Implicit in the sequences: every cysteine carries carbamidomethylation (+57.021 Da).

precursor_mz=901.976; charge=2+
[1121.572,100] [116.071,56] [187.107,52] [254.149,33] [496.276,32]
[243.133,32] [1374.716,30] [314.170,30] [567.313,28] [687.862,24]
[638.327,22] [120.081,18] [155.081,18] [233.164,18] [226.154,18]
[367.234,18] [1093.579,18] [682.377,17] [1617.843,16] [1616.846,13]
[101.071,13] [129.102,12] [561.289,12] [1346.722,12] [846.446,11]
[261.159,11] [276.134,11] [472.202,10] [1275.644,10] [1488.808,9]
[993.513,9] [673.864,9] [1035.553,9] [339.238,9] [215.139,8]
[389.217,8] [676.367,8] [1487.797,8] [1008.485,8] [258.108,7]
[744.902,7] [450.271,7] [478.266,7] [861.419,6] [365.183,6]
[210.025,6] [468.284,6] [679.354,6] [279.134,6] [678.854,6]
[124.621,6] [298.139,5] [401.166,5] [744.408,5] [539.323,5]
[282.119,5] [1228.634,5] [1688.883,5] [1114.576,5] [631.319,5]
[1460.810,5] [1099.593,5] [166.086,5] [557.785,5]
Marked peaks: 116.071 is y_1 | 187.107 is y_2 | 682.377 is y_7 | 261.159 is b_2 | 389.217 is b_3 | 846.446 is b_7 | 993.513 is b_8 | 1121.572 is b_9 | 561.289 is b_9^2+ | 1275.644 is b_11 | 638.327 is b_11^2+ | 1374.716 is b_12 | 687.862 is b_12^2+ | 1487.797 is b_13 | 744.408 is b_13^2+ | 1616.846 is b_14 | 298.139 is y_3-H2O | 567.313 is y_6-H2O | 678.854 is b_12-H2O^2+ | 679.354 is b_12-NH3^2+ | 233.164 is a_2 | 1093.579 is a_9 | 1346.722 is a_12 | 155.081 is internal PG | 215.139 is internal LE-CO | 243.133 is internal LE | 254.149 is internal PGV | 258.108 is internal QE | 276.134 is internal FQ | 314.170 is internal LEA | 367.234 is internal PGVL | 496.276 is internal PGVLE | 101.071 is imm. Q | 120.081 is imm. F | 1488.808 is b_13 isotope | 1617.843 is b_14 isotope
Proposed peptide: IFQETARFQPGVLEAP 0.99
Modifications: none
Formula: C83H127N21O24
Matched intensity: 79%
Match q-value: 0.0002
Taxon: Homo sapiens
Order not fixed by the main ion series: I1-F2, E4-R7, P10-G11

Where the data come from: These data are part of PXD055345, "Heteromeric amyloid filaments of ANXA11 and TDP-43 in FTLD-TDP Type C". The biological source of the sample is Homo sapiens. Recorded for this sample: material: prefrontal cortex, sarkosyl-insoluble filament extract; clinical group: FTLD-TDP type C; extract: sarkosyl-insoluble, chymotrypsin digest; fraction: 1. Digestion protease: chymotrypsin. The peptide ions were fragmented by HCD; the mass spectrometer was Q Exactive Plus.